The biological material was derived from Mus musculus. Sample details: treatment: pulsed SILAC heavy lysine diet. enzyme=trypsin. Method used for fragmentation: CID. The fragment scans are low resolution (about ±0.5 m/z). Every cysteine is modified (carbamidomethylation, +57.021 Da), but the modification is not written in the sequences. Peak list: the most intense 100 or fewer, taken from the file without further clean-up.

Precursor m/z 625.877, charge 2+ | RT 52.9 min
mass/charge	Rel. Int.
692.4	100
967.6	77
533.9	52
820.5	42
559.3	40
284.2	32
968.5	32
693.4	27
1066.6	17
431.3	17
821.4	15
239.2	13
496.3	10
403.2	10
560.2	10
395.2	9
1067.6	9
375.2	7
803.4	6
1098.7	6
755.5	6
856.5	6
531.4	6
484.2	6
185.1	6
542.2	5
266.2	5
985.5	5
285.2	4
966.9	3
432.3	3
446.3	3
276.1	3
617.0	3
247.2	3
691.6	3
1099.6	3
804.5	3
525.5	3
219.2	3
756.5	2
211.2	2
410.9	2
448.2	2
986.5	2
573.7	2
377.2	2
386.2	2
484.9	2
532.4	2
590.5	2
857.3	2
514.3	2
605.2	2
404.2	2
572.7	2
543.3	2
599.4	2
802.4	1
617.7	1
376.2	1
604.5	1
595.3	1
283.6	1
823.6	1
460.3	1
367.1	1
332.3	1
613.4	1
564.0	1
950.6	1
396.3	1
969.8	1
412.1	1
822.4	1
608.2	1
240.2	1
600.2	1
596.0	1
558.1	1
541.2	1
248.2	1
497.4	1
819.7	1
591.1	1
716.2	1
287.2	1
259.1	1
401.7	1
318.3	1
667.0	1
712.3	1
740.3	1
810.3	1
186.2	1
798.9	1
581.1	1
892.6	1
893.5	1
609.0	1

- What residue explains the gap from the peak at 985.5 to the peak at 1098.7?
  Peak-to-peak difference 113.2; matches leucine or isoleucine (L/I), residue mass 113.1.

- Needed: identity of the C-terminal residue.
  Residue: lysine (K).

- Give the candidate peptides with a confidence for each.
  {"ALVFQPVTELK(+6.02)": 0.99}

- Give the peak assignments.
  y3 = 395.2, y4 = 496.3, y6 = 692.4, y7 = 820.5, y7++ = 410.9, y8 = 967.6, y8++ = 484.2, y9 = 1066.6, y9++ = 533.9, b2 = 185.1, b3 = 284.2, b4 = 431.3, b5 = 559.3, b7 = 755.5, b8 = 856.5, b9 = 985.5, b10 = 1098.7, y3-H2O = 377.2, y7-NH3 = 803.4, b5-NH3 = 542.2, a4 = 403.2, a5 = 531.4, precursor-H2O++ = 617.0, y3 isotope = 396.3, b4 isotope = 432.3, y4 isotope = 497.4, b5-NH3 isotope = 543.3, b5 isotope = 560.2, y6 isotope = 693.4, b7 isotope = 756.5, y7-NH3 isotope = 804.5, y7 isotope = 821.4, b8 isotope = 857.3, y8 isotope = 968.5, b9 isotope = 986.5, y9 isotope = 1067.6, b10 isotope = 1099.6

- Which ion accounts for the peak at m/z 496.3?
  At m/z 496.3 the ion is y4, which denotes the last 4 residues (TELK), charge 1+.

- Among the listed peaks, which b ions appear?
  b2, b3, b4, b5, b7, b8, b9 and b10.

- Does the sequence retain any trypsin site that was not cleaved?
  No, none.

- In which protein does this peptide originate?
  ATP-dependent 6-phosphofructokinase, muscle type (Pfkm, P47857), residues 717 to 727.